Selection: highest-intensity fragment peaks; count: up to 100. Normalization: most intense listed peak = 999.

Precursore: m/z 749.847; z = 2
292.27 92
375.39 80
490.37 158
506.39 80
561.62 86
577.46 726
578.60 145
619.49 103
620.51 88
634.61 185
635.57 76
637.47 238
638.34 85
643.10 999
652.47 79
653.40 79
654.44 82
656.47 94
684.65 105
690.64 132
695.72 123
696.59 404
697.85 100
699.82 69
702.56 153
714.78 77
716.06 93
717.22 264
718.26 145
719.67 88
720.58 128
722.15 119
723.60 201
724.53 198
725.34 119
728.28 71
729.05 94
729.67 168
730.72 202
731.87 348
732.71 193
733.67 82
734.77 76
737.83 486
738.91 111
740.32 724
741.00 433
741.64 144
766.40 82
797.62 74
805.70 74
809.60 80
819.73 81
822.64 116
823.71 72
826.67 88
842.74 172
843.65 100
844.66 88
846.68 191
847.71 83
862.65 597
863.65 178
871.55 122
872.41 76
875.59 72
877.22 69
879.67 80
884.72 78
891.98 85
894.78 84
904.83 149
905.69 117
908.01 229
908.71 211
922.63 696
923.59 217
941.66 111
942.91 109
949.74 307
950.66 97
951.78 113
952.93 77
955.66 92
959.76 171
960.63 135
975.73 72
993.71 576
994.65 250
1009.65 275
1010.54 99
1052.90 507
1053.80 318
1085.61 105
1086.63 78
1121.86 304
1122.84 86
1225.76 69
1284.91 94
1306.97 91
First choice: DVYQMDGISDTVR
How sure: firm, 99%
Mods: none
Calculated mass: 1497.6770 Da
Bonds covered: 9 of 12
Precursor neutral mass: 1497.679 Da
Order not fixed by the main ion series: D1-V2, D6-G7, V12-R13
Peak identities: y11(2+) (643.10); y5 (577.46); b8 (922.63); y8 (862.65); y9 (993.71); p-18(2+) (741.00); y10 (1121.86); b9 (1009.65); y9 iso1 (994.65); b5 (637.47); b8 iso1 (923.59); y8 iso1 (863.65); y4 (490.37); y5 iso1 (578.60); y6 (690.64); b5-18 (619.49); b9 iso1 (1010.54); y11 (1284.91); y10(2+) (561.62); y10 iso1 (1122.84); b5 iso1 (638.34); y3 (375.39); b4 (506.39); b7 (809.60); y9-18 (975.73); b11 (1225.76)

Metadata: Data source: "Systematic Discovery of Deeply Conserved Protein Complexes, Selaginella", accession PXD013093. Derived from Selaginella moellendorffii. Experimental condition: run type: fraction series; material: green tissue; extract: native protein extract, size exclusion chromatography; fraction: SEC fraction 23. The digest was prepared with trypsin. Note that the instrument was Orbitrap Fusion Lumos. Low-resolution MS/MS; allow 0.5 m/z on fragment masses.